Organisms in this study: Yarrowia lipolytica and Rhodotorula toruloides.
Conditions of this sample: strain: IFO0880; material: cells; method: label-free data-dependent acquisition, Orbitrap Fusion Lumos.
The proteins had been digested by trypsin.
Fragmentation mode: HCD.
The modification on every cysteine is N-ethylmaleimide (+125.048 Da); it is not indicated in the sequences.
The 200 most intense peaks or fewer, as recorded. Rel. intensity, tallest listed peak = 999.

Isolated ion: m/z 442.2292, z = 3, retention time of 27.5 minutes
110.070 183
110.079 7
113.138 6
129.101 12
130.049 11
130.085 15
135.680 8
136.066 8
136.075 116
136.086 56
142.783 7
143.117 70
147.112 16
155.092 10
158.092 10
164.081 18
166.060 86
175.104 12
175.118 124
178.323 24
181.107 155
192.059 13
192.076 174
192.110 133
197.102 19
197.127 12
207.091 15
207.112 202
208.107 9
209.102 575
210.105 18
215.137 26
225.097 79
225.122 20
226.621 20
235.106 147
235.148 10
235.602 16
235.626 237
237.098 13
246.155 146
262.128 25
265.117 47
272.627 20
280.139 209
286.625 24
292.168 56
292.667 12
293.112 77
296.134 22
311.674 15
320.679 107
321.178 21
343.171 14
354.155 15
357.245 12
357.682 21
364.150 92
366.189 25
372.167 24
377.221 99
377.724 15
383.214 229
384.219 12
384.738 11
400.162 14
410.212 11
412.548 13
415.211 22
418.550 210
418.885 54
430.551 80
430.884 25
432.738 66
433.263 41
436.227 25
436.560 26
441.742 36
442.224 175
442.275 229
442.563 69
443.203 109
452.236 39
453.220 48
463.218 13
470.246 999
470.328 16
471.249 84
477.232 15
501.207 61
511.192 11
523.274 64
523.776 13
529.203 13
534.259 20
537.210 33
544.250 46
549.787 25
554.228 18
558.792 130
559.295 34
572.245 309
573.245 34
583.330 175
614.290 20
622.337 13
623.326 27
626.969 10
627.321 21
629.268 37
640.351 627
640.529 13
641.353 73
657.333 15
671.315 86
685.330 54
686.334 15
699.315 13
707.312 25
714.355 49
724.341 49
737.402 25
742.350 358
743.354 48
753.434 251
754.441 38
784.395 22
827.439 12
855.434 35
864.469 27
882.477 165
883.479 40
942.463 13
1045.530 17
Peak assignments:
* 175.118 = y1+
* 246.155 = y2+
* 383.214 = y3+
* 192.110 = y3++
* 470.246 = y4+
* 235.626 = y4++
* 583.330 = y5+
* 292.168 = y5++
* 640.351 = y6+
* 320.679 = y6++
* 753.434 = y7+
* 377.221 = y7++
* 882.477 = y8+
* 1045.530 = y9+
* 523.274 = y9++
* 558.792 = y10++
* 627.321 = y11++
* 418.550 = y11+++
* 209.102 = b2+
* 280.139 = b3+
* 572.245 = b5+
* 286.625 = b5++
* 685.330 = b6+
* 343.171 = b6++
* 742.350 = b7+
* 855.434 = b8+
* 942.463 = b9+
* 158.092 = y1-NH3+
* 366.189 = y3-NH3+
* 452.236 = y4-H2O+
* 453.220 = y4-NH3+
* 226.621 = y4-H2O++
* 622.337 = y6-H2O+
* 623.326 = y6-NH3+
* 311.674 = y6-H2O++
* 864.469 = y8-H2O+
* 432.738 = y8-H2O++
* 549.787 = y10-H2O++
* 262.128 = b3-H2O+
* 554.228 = b5-H2O+
* 724.341 = b7-H2O+
* 181.107 = a2+
* 544.250 = a5+
* 657.333 = a6+
* 714.355 = a7+
* 827.439 = a8+
* 436.227 = parent-H2O+++
* 197.102 = int SH-CO
* 207.112 = int AY-CO
* 225.097 = int SH
* 235.106 = int AY
* 265.117 = int YE-CO
* 293.112 = int YE
* 296.134 = int SHA
* 364.150 = int AYE
* 372.167 = int HAY
* 463.218 = int YELG
* 477.232 = int AYEL
* 501.207 = int HAYE
* 110.070 = H immonium
* 136.075 = Y immonium
* 210.105 = b2+ 13C
* 292.667 = y5++ 13C
* 321.178 = y6++ 13C
* 377.724 = y7++ 13C
* 384.219 = y3+ 13C
* 418.885 = y11+++ 13C
* 436.560 = parent-H2O+++ 13C
* 471.249 = y4+ 13C
* 523.776 = y9++ 13C
* 559.295 = y10++ 13C
* 573.245 = b5+ 13C
* 641.353 = y6+ 13C
* 686.334 = b6+ 13C
* 743.354 = b7+ 13C
* 754.441 = y7+ 13C
* 883.479 = y8+ 13C
ID: AHAYELGISHAR (0.99)
Mods: none; Monoisotopic mass: 1323.6684 Da; Error: -2.0 ppm; Matched intensity: 80%; Cleavages seen: 11 of 11; Order not fixed by the main ion series: none